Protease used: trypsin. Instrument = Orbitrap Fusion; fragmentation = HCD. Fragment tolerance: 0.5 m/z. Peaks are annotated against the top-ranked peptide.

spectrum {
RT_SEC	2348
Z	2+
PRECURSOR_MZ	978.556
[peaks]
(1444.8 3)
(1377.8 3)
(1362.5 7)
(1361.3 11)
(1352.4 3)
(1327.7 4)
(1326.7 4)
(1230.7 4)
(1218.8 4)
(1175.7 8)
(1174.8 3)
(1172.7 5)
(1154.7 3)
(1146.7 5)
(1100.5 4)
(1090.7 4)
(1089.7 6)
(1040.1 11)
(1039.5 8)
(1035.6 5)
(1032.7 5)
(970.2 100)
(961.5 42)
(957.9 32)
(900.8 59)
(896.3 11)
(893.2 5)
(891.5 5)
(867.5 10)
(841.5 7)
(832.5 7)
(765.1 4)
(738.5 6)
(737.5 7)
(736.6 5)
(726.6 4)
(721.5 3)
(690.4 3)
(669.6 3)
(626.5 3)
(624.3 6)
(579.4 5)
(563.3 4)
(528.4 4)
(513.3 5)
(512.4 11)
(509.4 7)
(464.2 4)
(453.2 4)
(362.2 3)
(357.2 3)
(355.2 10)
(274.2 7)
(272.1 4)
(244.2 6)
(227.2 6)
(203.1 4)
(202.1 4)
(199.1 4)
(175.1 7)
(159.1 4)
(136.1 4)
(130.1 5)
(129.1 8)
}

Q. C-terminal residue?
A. That is arginine (R).

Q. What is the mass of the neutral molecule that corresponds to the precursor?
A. 1955.097 Da [(m/z − 1.00728) × 2].

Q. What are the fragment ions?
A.
175.1 y1
272.1 y2
579.4 y5
1089.7 y10
1218.8 y11
1444.8 y13
900.8 y16++
512.4 b4
867.5 b7
1377.8 b12
721.5 b6-NH3
129.1 a1
355.2 a3
513.3 b4 iso1
1090.7 y10 iso1

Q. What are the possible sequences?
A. RLLEPEEPGLSRPPLPR
ID confidence: almost certain

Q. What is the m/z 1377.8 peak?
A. Assignment for m/z 1377.8: b12, i.e. the first 12 residues (RLLEPEEPGLSR), charge 1+.

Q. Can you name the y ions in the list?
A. y1, y2, y5, y10, y11, y13 and y16.